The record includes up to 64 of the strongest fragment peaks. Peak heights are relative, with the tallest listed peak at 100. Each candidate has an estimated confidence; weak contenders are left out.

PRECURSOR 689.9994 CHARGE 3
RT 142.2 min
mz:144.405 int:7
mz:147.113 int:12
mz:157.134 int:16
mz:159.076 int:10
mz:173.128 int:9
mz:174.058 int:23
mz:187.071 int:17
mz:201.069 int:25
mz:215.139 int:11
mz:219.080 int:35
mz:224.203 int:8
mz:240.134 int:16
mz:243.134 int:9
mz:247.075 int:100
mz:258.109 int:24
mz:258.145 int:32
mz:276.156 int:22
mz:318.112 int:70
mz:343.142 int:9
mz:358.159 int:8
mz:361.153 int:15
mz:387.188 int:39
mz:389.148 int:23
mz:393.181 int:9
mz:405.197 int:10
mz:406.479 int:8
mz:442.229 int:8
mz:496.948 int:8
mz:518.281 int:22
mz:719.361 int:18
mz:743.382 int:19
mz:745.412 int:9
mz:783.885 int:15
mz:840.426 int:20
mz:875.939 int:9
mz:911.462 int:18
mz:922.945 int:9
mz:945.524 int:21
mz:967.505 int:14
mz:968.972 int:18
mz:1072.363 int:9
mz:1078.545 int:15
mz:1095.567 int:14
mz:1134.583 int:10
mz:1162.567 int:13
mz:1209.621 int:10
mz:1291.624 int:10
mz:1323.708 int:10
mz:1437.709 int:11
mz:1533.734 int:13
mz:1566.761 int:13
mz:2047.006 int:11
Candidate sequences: no peptide assigned
Observed mass: 2066.976 Da

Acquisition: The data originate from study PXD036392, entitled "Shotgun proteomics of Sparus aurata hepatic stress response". The sample was obtained from Sparus aurata. Enzyme used for proteolysis: trypsin. Spectrometer: Q Exactive.